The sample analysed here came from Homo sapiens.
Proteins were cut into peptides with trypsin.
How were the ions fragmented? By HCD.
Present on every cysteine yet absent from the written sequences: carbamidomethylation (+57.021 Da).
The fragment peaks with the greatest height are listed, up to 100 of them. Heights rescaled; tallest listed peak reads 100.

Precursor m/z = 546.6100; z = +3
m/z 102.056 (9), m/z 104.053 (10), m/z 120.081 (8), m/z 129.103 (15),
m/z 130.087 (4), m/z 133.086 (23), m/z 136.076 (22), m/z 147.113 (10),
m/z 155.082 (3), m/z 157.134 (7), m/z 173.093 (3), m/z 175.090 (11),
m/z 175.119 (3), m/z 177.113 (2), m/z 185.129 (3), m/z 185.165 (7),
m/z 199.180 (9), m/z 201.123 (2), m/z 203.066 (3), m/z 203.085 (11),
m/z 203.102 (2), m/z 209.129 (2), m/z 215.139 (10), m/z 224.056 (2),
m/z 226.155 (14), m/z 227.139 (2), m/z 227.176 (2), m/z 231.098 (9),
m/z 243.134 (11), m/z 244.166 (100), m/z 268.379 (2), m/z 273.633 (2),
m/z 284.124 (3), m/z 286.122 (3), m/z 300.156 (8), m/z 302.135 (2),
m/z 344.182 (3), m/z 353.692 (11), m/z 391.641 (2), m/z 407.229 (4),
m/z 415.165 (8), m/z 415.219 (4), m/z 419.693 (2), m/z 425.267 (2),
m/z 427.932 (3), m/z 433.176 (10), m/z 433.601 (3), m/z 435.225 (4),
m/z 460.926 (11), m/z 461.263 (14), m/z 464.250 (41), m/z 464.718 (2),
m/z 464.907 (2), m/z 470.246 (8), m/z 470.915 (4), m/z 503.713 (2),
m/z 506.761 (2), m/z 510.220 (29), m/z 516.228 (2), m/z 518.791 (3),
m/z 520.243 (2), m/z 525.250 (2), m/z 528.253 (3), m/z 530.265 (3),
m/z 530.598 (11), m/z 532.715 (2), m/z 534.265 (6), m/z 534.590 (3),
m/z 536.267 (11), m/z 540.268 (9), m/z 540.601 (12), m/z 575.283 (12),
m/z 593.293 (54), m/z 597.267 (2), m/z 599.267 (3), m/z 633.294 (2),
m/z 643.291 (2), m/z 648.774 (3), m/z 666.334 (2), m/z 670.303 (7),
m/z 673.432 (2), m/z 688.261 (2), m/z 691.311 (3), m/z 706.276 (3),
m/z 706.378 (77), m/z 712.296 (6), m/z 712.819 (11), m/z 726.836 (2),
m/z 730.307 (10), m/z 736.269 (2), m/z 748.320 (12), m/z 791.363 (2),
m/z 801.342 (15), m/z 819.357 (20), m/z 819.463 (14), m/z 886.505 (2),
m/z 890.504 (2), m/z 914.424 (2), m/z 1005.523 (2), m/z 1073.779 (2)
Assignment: MATELSDAILEGYPK
ID confidence: almost certain
PTMs: none; Formula: C72H116N16O25S; Monoisotopic mass: 1636.8018 Da; Precursor mass error: +3.9 ppm; Bond coverage: 11 of 14; Measured neutral mass: 1636.808 Da; Stretches of unproven order: M1-A2, T3-E4, L5-S6
What each peak is: imm E at 102.056; imm M at 104.053; y1-H2O at 129.103; y1-NH3 at 130.087; imm Y at 136.076; y1 at 147.113; AT-H2O internal at 155.082; AI-CO internal at 157.134; AT internal at 173.093; a2 at 175.090; AI internal at 185.129; IL-CO internal at 199.180; LS internal at 201.123; SD internal at 203.066; b2 at 203.085; TE-CO internal at 203.102; EL-CO internal at 215.139; y2-H2O at 226.155; y2-NH3 at 227.139; IL internal at 227.176; TE internal at 231.098; EL internal at 243.134; y2 at 244.166; ATE-H2O internal at 284.124; b3-H2O at 286.122; DAI internal at 300.156; ATE internal at 302.135; TEL internal at 344.182; y6^2 at 353.692; y3 at 407.229; b4-H2O at 415.165; ATEL internal at 415.219; b4 at 433.176; y4 at 464.250; b5-H2O at 528.253; parent-H2O^3 at 540.601; y5-H2O at 575.283; y5 at 593.293; b6 at 633.294; y6 at 706.378; b7-H2O at 730.307; b7 at 748.320; a8 at 791.363; b8-H2O at 801.342; b8 at 819.357; y7 at 819.463; y8 at 890.504; b9-H2O at 914.424; y9 at 1005.523